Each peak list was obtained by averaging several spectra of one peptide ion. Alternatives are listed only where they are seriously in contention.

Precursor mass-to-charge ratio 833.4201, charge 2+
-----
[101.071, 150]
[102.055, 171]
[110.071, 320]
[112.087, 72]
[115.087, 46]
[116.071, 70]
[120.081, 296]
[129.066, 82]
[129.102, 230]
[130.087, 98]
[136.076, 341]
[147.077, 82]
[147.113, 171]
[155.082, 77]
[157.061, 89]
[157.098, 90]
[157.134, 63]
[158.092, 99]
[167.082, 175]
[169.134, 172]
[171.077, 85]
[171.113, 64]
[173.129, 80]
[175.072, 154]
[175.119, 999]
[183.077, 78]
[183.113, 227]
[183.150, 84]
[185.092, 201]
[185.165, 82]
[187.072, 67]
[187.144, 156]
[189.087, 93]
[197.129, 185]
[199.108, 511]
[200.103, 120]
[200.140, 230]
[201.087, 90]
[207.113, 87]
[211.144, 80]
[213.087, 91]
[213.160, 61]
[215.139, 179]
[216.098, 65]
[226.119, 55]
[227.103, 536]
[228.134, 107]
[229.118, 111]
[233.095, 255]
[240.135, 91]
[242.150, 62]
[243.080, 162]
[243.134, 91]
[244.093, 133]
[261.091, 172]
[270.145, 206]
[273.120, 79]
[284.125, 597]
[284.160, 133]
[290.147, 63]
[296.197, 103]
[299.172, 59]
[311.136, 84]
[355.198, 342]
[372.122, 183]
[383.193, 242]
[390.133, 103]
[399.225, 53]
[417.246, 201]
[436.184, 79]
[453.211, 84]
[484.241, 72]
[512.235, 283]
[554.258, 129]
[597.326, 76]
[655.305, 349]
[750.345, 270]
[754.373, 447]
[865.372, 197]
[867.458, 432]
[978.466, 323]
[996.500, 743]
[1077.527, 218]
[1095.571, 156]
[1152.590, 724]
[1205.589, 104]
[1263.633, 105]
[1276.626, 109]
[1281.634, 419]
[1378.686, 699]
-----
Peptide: SSLPEGVEIVTTYDR (high, 99%)
Modifications: none
Molecular formula: C72H116N18O27
Theoretical neutral mass: 1664.8257 Da
Intensity explained: 58%
From protein: Cation efflux system protein CusA (cusA, P38054)
Position in protein: 313-327
Taxon: Escherichia coli
Residues the ladder does not order: none
Explained peaks: 175.119 -> y1 +R, 290.147 -> y2 +D, 453.211 -> y3 +Y, 554.258 -> y4 +T, 655.305 -> y5 +T, 754.373 -> y6 +V, 867.458 -> y7 +I, 996.500 -> y8 +E, 1095.571 -> y9 +V, 1152.590 -> y10 +G, 1281.634 -> y11 +E, 1378.686 -> y12 +P, 175.072 -> b2 +SS, 158.092 -> y1-NH3, 273.120 -> y2-NH3, 436.184 -> y3-NH3, 1263.633 -> y11-H2O, 157.061 -> b2-H2O, 270.145 -> b3-H2O, 147.077 -> a2, 129.102 -> int GV-CO, 157.098 -> int GV, 183.150 -> int LP-CO, 185.165 -> int IV-CO, 187.072 -> int EG, 199.108 -> int PE-CO, 211.144 -> int LP, 213.160 -> int IV, 215.139 -> int EI-CO, 227.103 -> int PE, 229.118 -> int VE, 243.134 -> int EI, 284.125 -> int PEG, 383.193 -> int PEGV, 399.225 -> int GVEI, 512.235 -> int PEGVE, 102.055 -> imm. E, 112.087 -> imm. R-NH3, 136.076 -> imm. Y

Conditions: The biological source of the sample is Escherichia coli. Precursor fragmentation: HCD.